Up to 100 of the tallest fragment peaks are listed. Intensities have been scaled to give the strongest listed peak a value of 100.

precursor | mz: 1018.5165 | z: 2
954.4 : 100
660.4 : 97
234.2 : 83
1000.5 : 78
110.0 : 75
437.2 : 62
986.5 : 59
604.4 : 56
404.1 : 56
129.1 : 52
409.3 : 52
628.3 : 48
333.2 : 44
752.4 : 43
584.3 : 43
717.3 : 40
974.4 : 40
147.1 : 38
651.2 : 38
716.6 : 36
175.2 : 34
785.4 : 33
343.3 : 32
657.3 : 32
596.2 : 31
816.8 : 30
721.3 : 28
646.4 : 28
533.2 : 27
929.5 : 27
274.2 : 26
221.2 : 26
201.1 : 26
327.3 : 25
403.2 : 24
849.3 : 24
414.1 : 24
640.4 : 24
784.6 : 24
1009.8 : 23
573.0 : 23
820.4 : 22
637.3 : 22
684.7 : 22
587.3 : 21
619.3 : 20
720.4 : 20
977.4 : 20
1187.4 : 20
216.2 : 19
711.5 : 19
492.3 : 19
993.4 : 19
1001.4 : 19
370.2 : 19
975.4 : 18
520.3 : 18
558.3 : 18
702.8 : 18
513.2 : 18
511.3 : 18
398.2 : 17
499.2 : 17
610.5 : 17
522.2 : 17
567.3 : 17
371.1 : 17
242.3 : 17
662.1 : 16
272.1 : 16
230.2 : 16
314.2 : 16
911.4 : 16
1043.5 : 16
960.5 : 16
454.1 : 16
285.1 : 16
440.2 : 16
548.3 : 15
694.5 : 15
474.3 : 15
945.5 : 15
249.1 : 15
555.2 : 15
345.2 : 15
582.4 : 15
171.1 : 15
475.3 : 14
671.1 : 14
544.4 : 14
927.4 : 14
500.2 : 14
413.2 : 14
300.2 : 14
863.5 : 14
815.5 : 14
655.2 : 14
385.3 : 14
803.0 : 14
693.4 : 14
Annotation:
m/z 147.1: y1 +K
m/z 234.2: y2 +S
m/z 333.2: y3 +V
m/z 404.1: y4 +A
m/z 533.2: y5 +E
m/z 604.4: y6 +A
m/z 717.3: y7 +I
m/z 1043.5: y10 +PTQ
m/z 300.2: b3 +VSL
m/z 437.2: b4 +H
m/z 584.3: b5 +M[Oxidation]
m/z 721.3: b6 +H
m/z 849.3: b7 +Q
m/z 993.4: b9 +GS
m/z 660.4: b12^2+ +PTQ
m/z 752.4: b14^2+ +IA
m/z 129.1: y1-18
m/z 929.5: y9-17
m/z 272.1: a3
m/z 693.4: a6
m/z 1009.8: parent-18^2+
m/z 110.0: H immonium
Sequence: VSLHM[Oxidation]HQGSPTQIAEAVSK
Probability correct: 99%
Modified residues: oxidation on M5 | Share of listed intensity explained: 33% | Cleavages seen: 13 of 18 | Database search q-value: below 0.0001 | Neutral mass: 2035.018 Da

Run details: Source species: Salmonella phage SPN3US. Experimental condition: material: cells; medium: M9CA medium with glucose. Proteins were cut into peptides with trypsin. What were the spectra measured on? Orbitrap Fusion Lumos. Expect fragment mass errors of up to 0.5 m/z.